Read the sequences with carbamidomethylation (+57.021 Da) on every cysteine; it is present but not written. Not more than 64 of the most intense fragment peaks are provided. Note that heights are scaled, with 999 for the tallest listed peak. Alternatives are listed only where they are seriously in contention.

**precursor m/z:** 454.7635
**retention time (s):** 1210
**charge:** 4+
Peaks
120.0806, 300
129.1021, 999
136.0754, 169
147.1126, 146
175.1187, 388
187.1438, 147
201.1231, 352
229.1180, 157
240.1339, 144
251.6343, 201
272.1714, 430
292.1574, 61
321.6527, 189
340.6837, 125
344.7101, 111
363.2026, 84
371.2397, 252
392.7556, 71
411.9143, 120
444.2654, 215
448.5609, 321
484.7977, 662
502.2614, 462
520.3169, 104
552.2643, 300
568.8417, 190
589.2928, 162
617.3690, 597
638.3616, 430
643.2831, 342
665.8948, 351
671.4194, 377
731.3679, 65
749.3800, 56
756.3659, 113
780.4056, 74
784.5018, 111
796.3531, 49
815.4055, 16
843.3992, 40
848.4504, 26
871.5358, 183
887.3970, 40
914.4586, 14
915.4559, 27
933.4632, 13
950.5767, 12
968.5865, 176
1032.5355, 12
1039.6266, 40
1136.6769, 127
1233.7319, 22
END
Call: VEEKPPPAPSIATKPVR
Assignment confidence: 99%
Modifications: none; Elemental formula: C82H138N22O24; Precursor mass error: -0.3 ppm; Cleavages seen: 11 of 16; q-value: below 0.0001; Source protein: Protein PRRC2C (PRRC2C, Q9Y520); Position in protein: 2864-2880; Neutral mass: 1815.025 Da
What each peak is: y1 at 175.1187, y3 at 371.2397, y6 at 671.4194, y7 at 784.5018, y7(2+) at 392.7556, y8 at 871.5358, y9 at 968.5865, y9(2+) at 484.7977, y10 at 1039.6266, y10(2+) at 520.3169, y11 at 1136.6769, y11(2+) at 568.8417, y12 at 1233.7319, y12(2+) at 617.3690, y12(3+) at 411.9143, y13(2+) at 665.8948, y13(3+) at 444.2654, b2 at 229.1180, b5(2+) at 292.1574, b6(2+) at 340.6837, b8 at 848.4504, b10 at 1032.5355, y9-H2O at 950.5767, a2 at 201.1231, int PPPA at 363.2026

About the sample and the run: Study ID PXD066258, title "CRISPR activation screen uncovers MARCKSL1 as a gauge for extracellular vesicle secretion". Derived from Homo sapiens. Digestion of the proteins employed trypsin. Fragmentation was done with HCD.